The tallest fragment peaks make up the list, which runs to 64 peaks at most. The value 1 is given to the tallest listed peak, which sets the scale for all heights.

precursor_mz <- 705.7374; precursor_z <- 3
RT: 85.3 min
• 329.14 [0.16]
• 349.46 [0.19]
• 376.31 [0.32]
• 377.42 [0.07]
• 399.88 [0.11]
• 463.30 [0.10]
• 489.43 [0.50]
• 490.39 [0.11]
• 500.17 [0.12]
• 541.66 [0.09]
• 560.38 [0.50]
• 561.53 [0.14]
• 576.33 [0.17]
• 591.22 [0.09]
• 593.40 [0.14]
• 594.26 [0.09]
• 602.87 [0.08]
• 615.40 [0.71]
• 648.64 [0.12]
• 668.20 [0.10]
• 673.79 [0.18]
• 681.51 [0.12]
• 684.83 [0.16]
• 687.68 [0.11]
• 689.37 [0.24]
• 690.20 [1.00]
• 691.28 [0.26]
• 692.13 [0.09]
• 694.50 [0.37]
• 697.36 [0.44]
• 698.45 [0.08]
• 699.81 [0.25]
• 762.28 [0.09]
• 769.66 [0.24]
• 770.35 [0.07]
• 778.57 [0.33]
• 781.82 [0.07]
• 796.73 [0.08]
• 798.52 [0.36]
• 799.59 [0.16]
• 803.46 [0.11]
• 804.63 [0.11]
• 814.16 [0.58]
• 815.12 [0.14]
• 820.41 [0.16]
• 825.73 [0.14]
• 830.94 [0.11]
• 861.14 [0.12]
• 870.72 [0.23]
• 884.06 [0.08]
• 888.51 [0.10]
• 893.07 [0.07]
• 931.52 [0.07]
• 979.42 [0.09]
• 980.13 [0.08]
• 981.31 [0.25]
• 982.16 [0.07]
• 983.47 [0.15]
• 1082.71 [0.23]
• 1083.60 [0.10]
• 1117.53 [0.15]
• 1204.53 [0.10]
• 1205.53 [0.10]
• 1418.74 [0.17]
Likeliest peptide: (tmt)-FAQINQGESITHALK(tmt), probability 99%
Formula: C89[13C]8H157N23[15N]2O27; Theoretical neutral mass: 2114.1890 Da; Error: +0.7 ppm; Explained intensity: 47%; Bonds covered: 11 of 14; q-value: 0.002; Source protein: Adenylyl cyclase-associated protein 1 (CAP1, Q01518); Precursor neutral mass: 2114.190 Da; Termini: one end was not made by the enzyme
Peak labels: 349.46 [y(4)²⁺], 376.31 [y(1)], 377.42 [y(1)+i], 399.88 [y(5)²⁺], 489.43 [y(2)], 490.39 [y(2)+i], 500.17 [y(7)²⁺], 560.38 [y(3)], 561.53 [y(3)+i], 576.33 [b(3)], 602.87 [b(9)²⁺], 689.37 [b(4)], 697.36 [y(4)], 698.45 [y(4)+i], 699.81 [precursor-H2O³⁺], 770.35 [y(12)²⁺], 778.57 [b(12)²⁺], 798.52 [y(5)], 799.59 [y(5)+i], 803.46 [b(5)], 814.16 [b(13)²⁺], 870.72 [b(14)²⁺], 931.52 [b(6)], 1117.53 [b(8)], 1204.53 [b(9)], 1418.74 [b(11)]

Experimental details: Species of origin: Homo sapiens. Experimental condition: fraction: 17. Proteolysis: trypsin. Acquisition details: instrument Orbitrap Fusion Lumos, fragmentation CID. Fragment tolerance: 0.5 m/z.